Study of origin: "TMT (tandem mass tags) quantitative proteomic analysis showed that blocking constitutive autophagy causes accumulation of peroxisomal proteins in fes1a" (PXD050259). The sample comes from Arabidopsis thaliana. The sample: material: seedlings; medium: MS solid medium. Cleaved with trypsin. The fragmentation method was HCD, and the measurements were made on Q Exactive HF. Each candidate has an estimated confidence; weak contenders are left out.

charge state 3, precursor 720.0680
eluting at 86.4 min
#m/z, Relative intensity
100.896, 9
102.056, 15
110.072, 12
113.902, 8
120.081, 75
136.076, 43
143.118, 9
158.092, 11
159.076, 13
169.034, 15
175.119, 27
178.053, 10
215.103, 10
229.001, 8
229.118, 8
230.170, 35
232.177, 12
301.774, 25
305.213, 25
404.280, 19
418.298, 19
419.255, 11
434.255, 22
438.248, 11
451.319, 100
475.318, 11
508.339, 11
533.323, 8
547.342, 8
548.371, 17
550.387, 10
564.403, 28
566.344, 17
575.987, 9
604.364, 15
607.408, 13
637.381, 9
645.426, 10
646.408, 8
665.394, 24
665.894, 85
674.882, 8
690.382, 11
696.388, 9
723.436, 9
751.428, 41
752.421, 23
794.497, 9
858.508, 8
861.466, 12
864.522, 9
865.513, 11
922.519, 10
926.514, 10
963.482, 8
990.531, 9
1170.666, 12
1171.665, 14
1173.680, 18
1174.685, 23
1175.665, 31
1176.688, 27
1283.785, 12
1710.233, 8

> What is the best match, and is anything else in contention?
- [TMTpro]-EIGFISADVGLDADK[TMTpro] (very strong)

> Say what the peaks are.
{"102.06": "imm(E)", "120.08": "imm(F)", "305.21": "tag ion", "434.26": "b1", "451.32": "y1", "547.34": "b2", "566.34": "y2", "604.36": "b3", "637.38": "y3", "723.44": "a4", "751.43": "b4", "752.42": "y4", "864.52": "b5", "922.52": "y6"}

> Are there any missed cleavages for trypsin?
There are none.

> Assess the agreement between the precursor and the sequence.
Theory gives m/z 720.0678; the error is then +0.3 ppm.